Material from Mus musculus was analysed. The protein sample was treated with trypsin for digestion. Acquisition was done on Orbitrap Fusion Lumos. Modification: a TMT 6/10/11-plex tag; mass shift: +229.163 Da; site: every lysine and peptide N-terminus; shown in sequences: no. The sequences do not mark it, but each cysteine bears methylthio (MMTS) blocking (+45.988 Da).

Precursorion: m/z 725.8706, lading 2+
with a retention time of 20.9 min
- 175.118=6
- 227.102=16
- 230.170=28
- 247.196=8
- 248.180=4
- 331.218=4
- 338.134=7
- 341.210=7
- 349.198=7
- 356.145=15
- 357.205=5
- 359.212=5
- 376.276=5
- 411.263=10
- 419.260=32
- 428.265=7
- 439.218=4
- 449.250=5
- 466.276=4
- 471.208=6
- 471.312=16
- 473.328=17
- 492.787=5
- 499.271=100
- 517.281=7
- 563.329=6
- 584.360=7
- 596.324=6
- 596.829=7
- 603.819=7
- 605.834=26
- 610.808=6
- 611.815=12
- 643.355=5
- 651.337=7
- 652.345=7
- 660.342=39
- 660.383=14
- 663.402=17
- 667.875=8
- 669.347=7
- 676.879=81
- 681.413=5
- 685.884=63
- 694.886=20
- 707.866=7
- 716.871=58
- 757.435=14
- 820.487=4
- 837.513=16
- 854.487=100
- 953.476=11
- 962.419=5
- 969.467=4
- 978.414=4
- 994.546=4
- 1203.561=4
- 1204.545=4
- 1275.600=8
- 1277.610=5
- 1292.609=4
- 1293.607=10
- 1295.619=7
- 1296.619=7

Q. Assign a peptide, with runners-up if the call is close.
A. EGT[Phospho]PPPPPPPR
Confidence: 99%
Other contenders: n/a

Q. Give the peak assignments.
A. y1 175.118 | y4 466.276 | y5 563.329 | y6 660.383 | y7 757.435 | y8 854.487 | b1 359.212 | y4-NH3 449.250 | y6-NH3 643.355 | y10-H3PO4 994.546 | b3-H3PO4 499.271 | b4-H3PO4 596.324 | a1 331.218 | precursor-H3PO4++ 676.879 | cleaved tag 230.170

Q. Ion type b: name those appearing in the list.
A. b1.